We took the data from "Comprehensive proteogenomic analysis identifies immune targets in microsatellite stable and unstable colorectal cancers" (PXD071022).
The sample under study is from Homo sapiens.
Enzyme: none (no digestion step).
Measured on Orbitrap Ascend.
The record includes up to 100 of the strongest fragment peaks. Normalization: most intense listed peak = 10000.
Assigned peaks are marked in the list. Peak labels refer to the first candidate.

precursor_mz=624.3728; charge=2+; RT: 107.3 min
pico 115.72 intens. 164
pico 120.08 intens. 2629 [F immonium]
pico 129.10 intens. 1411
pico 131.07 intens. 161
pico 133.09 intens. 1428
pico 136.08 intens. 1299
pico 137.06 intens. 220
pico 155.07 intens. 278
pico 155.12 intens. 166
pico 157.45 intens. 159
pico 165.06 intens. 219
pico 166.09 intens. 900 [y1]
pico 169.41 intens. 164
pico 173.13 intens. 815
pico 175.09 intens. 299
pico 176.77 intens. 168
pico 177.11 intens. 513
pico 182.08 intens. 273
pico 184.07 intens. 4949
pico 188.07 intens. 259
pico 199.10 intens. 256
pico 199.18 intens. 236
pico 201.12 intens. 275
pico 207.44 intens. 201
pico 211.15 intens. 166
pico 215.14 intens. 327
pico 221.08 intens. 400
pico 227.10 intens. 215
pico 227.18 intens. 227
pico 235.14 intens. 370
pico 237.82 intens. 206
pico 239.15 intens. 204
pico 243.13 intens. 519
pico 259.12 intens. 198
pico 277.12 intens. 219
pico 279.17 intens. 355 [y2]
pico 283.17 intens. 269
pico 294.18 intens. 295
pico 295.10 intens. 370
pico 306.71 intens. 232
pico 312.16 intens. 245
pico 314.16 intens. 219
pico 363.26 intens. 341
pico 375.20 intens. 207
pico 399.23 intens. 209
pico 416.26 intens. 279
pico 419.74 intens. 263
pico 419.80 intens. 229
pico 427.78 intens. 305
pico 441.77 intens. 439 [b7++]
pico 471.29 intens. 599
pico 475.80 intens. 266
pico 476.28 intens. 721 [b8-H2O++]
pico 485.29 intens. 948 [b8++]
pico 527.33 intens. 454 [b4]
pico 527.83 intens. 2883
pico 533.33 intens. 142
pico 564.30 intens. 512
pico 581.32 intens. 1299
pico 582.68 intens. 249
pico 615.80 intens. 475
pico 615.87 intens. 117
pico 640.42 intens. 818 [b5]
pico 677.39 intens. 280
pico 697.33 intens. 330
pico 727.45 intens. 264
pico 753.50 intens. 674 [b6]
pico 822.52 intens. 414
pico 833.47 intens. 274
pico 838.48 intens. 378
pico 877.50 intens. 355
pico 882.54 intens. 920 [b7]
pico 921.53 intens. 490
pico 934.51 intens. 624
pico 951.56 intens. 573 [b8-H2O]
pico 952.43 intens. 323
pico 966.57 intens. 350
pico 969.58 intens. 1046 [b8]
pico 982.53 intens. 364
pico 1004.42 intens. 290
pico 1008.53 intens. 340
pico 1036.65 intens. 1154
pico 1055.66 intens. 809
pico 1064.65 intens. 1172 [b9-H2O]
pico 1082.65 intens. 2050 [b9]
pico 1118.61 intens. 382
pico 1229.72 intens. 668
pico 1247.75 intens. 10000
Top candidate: RELKLLESIF
How sure: secure
Precursor mass error: +2.0 ppm | Bond coverage: 6 of 9 | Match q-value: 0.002 | Protein match: Ubiquitin-conjugating enzyme E2 Q1 (UBE2Q1, Q7Z7E8) | Protein positions: 43-52 | Organism: Homo sapiens | Order not shown by the fragments: R1-K4